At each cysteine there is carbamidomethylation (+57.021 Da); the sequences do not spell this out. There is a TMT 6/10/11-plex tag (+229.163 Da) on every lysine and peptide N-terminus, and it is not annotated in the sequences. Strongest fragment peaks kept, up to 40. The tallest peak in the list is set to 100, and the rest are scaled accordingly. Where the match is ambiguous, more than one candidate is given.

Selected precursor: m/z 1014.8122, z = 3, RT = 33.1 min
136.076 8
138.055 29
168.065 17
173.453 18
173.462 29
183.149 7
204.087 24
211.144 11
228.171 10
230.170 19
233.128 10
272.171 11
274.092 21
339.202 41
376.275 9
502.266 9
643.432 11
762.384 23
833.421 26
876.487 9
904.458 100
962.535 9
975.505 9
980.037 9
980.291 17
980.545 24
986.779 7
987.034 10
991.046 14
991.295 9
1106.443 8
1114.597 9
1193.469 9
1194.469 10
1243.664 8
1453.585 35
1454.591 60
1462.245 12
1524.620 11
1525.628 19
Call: SATASDAAPLQYLAPYSGCSMGEYFR (prob. 0.90)
Formula: C131[13C]4H201N32[15N]O43S2; Error: +1.5 ppm; Bonds covered: 8 of 25; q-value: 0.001; Protein: ATP synthase F(1) complex subunit alpha, mitochondrial (ATP5F1A, P25705); Residues: 276-301; Protein's organism: Homo sapiens; Precursor neutral mass: 3041.415 Da; Cleavage: one end was not made by the enzyme
Annotated peaks: b8 at 904.458, y12 isotope at 1454.591, int(PLQ) at 339.202, y12 at 1453.585, b7 at 833.421, b6 at 762.384, y13 isotope at 1525.628, intact tag at 230.170, y13 at 1524.620, y10 isotope at 1194.469, y10 at 1193.469, b10 at 1114.597, int(PLQY) at 502.266, Y immonium at 136.076, y9 at 1106.443

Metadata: Sample: Homo sapiens. Sample details: material: sperm from semen; clinical group: normal. The protease here was trypsin. Mass spectrometer Orbitrap Fusion, fragmentation HCD.